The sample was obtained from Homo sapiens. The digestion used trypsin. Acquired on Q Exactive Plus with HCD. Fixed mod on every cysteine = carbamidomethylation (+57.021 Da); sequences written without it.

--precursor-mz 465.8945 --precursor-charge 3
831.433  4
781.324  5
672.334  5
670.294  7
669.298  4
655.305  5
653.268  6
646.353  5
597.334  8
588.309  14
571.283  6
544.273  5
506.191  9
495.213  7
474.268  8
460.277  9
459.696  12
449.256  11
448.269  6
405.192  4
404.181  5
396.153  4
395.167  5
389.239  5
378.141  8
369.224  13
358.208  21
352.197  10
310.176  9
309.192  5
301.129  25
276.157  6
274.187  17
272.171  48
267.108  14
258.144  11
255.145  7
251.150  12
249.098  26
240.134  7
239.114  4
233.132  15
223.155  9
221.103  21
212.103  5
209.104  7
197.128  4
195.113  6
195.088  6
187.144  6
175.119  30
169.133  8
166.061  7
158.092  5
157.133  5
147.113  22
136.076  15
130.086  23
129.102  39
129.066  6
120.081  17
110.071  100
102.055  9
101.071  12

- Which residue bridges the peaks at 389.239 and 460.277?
  Observed 71.038, residue mass 71.037, matched to alanine (A).

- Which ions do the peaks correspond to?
  y1 +K = 147.113; y2 +E = 276.157; y3 +I = 389.239; y4 +A = 460.277; y5 +H = 597.334; b2 +EH = 267.108; b3 +E = 396.153; y1-H2O = 129.102; y1-NH3 = 130.086; y2-H2O = 258.144; b2-H2O = 249.098; b3-H2O = 378.141; b5-H2O = 653.268; b6-H2O = 781.324; b7-H2O 2+ = 459.696; b8-H2O 2+ = 495.213; a1 = 102.055; a2 = 239.114; int(HEQ) = 395.167; immonium Q = 101.071; immonium H = 110.071; immonium F = 120.081

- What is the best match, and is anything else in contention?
  EHEQFQHAIEK
Confidence in the match: very high
Close rivals: nothing close

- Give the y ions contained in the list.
  y1, y2, y3, y4 and y5.